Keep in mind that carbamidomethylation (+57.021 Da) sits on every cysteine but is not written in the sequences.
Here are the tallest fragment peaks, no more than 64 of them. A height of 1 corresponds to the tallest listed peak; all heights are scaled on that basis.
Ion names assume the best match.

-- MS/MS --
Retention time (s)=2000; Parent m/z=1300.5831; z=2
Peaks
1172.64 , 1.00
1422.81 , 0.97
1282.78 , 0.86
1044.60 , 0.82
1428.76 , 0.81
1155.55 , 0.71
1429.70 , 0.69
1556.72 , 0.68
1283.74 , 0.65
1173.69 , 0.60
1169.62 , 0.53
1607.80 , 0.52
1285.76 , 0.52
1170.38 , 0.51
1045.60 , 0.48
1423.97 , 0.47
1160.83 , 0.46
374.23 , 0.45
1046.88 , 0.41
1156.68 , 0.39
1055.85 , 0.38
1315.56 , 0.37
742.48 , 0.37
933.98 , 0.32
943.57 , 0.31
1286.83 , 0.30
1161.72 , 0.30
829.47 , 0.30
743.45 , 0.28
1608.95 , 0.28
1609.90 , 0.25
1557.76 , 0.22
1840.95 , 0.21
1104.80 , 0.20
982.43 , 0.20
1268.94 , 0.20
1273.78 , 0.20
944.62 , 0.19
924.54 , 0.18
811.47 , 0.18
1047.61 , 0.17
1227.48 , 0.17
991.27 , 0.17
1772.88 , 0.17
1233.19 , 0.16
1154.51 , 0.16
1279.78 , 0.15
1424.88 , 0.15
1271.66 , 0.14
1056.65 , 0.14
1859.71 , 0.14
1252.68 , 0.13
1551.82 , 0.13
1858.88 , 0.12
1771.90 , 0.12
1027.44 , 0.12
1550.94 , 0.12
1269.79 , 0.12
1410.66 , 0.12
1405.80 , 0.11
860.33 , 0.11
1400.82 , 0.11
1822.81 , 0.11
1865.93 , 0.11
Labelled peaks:
374.23 y4
742.48 y8
829.47 y9
943.57 y10
1044.60 y11
1172.64 y12
1285.76 y13
1422.81 y14
1550.94 y15
1607.80 y16
1865.93 y18
991.27 y19++
1055.85 y20++
1169.62 y22++
1227.48 y23++
1315.56 b11
1428.76 b12
1556.72 b13
1771.90 b15
1858.88 b16
811.47 y9-H2O
1405.80 y14-NH3
924.54 y18-H2O++
1410.66 b12-H2O
1840.95 b16-H2O
944.62 y10 iso1
1045.60 y11 iso1
1173.69 y12 iso1
1286.83 y13 iso1
1423.97 y14 iso1
1429.70 b12 iso1
1551.82 y15 iso1
1557.76 b13 iso1
1608.95 y16 iso1
1772.88 b15 iso1
1859.71 b16 iso1
Interpretation: FDLDEDEEGQHIQTNSPVGDAGAR (99%)
Calculated mass: 2599.1423 Da; Cleavages seen: 15 of 23; Residues whose order the peaks leave open: L3-D4, P17-D20, A21-R24

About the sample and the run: Material from Trypanosoma brucei brucei TREU927 was analysed. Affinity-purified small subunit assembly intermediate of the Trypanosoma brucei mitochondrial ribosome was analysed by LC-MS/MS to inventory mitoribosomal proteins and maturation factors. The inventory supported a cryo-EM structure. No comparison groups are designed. Recorded for this sample: strain: TREU927; material: affinity-purified mitoribosomal small subunit assembly intermediate. Proteins were cut into peptides with trypsin. Spectra from LTQ Orbitrap Elite. Fragments were measured at unit resolution, so match them within 0.5 m/z.